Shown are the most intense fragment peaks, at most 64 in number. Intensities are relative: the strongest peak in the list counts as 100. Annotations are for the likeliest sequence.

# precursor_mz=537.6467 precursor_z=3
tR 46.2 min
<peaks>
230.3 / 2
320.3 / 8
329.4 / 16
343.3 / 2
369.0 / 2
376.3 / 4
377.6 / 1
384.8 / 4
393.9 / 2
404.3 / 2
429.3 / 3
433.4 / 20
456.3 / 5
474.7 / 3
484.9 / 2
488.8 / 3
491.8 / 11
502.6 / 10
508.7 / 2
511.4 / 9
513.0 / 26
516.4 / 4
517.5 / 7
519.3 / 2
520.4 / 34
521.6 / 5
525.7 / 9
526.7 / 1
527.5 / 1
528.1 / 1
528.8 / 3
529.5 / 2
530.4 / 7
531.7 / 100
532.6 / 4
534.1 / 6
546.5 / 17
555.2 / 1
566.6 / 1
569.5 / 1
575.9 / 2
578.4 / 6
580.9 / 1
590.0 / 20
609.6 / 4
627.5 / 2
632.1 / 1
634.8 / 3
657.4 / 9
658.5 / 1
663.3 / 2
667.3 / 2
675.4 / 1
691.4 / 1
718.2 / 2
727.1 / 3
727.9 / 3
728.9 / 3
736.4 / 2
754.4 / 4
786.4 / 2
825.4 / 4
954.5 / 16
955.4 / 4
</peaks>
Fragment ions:
376.3  y1 +K(tmt)
433.4  y2 +G
520.4  y3 +S
657.4  y4 +H
329.4  y4(2+)
393.9  y5(2+) +E
429.3  y6(2+) +A
578.4  y10(2+)
634.8  y11(2+) +L
456.3  b2 +(tmt)-IL
667.3  b5 +PGG
754.4  b6 +S
825.4  b7 +A
954.5  b8 +E
546.5  b9(2+) +H
590.0  b10(2+) +S
531.7  precursor-18(3+)
658.5  y4 isotope
955.4  b8 isotope
Peptide: (tmt)-ILPGGSAEHSGK(tmt)
Reliability: confident
Calculated monoisotopic mass: 1609.9194 Da; Mass error: -0.7 ppm; Matched intensity: 61%; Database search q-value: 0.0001; Protein match: Protein piccolo (Pclo, Q9QYX7); Position in protein: 4465-4476; Taxon: Mus musculus; Stretches of unproven order: P3-G5

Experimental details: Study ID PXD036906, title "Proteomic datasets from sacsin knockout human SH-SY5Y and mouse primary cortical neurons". The sample is from Mus musculus. Digestion was done with trypsin. Ions fragmented via CID. The fragment scans are low resolution (about ±0.5 m/z).